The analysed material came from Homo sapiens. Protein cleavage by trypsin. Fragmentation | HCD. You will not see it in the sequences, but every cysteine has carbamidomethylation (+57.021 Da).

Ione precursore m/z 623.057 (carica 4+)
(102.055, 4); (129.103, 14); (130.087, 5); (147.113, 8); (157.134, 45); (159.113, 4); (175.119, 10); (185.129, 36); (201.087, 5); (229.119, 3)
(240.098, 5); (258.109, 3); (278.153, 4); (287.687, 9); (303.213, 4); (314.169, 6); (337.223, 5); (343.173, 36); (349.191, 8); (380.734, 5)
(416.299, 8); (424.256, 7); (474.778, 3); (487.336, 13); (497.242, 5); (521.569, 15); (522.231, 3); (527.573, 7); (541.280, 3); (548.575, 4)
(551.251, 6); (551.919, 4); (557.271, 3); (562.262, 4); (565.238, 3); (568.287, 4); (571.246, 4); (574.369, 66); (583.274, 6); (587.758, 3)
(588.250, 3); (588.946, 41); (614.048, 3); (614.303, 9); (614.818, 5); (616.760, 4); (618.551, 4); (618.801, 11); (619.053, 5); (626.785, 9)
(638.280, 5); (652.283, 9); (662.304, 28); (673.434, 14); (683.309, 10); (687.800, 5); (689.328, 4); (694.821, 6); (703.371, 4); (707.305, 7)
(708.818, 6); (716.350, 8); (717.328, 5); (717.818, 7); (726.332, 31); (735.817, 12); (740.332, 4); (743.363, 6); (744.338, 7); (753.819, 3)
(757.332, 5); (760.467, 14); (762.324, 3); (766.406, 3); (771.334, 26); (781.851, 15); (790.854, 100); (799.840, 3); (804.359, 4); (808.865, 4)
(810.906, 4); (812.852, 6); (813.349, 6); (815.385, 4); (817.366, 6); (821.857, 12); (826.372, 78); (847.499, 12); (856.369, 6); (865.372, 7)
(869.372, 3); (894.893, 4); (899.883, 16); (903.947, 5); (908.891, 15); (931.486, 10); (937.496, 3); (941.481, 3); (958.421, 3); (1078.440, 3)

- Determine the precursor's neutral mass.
  2488.199 Da, found by subtracting 1.00728 from the m/z and multiplying the difference by 4.

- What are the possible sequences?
  RADPGADGEASRDDGATSSVSALKR
Conf.: 0.99

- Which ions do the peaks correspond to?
  102.055 imm. E
175.119 y1
240.098 int. GEA-18
258.109 int. GEA
287.687 y5(2+)
303.213 y2
337.223 y6(2+)
343.173 b3
380.734 y7(2+)
416.299 y3
424.256 y8(2+)
474.778 y9(2+)
487.336 y4
497.242 b5
551.251 b6-17
568.287 b6
574.369 y5
583.274 b12-18(2+)
618.551 prec-18(4+)
618.801 prec-17(4+)
619.053 prec-17(4+) M+1
673.434 y6
683.309 b7
707.305 b14(2+)
716.350 y22(3+)
735.817 b15(2+)
740.332 b8
760.467 y7
762.324 b16-18(2+)
766.406 y15-18(2+)
771.334 b16(2+)
812.852 b17-18(2+)
813.349 b17-17(2+)
821.857 b17(2+)
847.499 y8
856.369 b18-18(2+)
865.372 b18(2+)
869.372 b9
899.883 b19-18(2+)
903.947 y18(2+)
908.891 b19(2+)
958.421 b20(2+)

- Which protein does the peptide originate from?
  DNA polymerase epsilon catalytic subunit A (POLE, Q07864), residues 10 to 34.

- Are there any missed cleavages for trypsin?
  3, located after R1, R12 and K24.

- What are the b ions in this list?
  b3, b5, b6, b7, b8, b9, b14, b15, b16, b17, b18, b19 and b20.